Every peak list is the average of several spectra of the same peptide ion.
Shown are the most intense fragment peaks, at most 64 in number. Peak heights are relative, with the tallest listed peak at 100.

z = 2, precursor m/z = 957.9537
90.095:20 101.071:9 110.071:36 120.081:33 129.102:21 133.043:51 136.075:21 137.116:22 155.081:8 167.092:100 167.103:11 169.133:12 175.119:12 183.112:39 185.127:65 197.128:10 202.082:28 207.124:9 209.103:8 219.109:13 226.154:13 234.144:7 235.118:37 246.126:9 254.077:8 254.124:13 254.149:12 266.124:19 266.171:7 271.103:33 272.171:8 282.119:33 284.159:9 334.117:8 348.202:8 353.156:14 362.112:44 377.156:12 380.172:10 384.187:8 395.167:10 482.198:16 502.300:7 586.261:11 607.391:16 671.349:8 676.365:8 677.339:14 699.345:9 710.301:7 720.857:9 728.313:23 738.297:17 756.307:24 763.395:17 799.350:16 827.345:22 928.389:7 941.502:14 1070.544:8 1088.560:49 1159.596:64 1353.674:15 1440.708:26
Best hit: NSNCISHAEPVSSSFAVR[Label:13C(6)15N(4)]
Assignment confidence: 90%
Lower-ranked matches: none
PTMs: a heavy SILAC label on R18; Molecular formula: C73[13C]6H125N21[15N]4O28S; Theoretical neutral mass: 1913.8929 Da; Intensity explained: 35%; Bonds covered: 7 of 17; Protein: Aspartate carbamoyltransferase regulatory chain (pyrI, P0A7F3); Species: Escherichia coli; Order taken from the database: N1-S2, N3-H7, E9-V11, F15-V17
Fragment assignments: 110.071 -> H immonium; 120.081 -> F immonium; 185.127 -> y1; 202.082 -> b2; 284.159 -> int PVS; 502.300 -> y4; 676.365 -> y6; 728.313 -> a7; 738.297 -> b7-H2O; 756.307 -> b7; 763.395 -> y7; 799.350 -> a8; 827.345 -> b8; 941.502 -> y9-H2O; 1070.544 -> y10-H2O; 1088.560 -> y10; 1159.596 -> y11

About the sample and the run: The sample is from Escherichia coli. The fragments were produced by HCD.